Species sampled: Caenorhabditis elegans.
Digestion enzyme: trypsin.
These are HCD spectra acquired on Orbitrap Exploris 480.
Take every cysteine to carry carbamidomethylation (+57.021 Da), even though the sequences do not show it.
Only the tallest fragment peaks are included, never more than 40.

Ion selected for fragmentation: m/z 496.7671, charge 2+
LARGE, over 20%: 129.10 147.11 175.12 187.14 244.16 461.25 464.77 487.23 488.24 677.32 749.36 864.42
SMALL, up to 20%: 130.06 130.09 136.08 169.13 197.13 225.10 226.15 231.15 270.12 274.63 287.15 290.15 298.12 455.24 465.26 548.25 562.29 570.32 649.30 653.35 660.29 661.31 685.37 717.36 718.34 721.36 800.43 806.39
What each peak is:
147.11 y1
244.16 y2
570.32 y6
717.36 y7
864.42 y8
749.36 b7
129.10 y1-H2O
130.09 y1-NH3
226.15 y2-H2O
653.35 y7-CH4SO
800.43 y8-CH4SO
685.37 b7-CH4SO
721.36 a7
464.77 prec-CH4SO²⁺
What it could be: {"KFM[Oxidation]SPAAPK": "99%"}
Monoisotopic mass: 991.5161 Da | Backbone bonds with an ion: 5 of 8 | Organism: Caenorhabditis elegans | Stretches of unproven order: S4-A7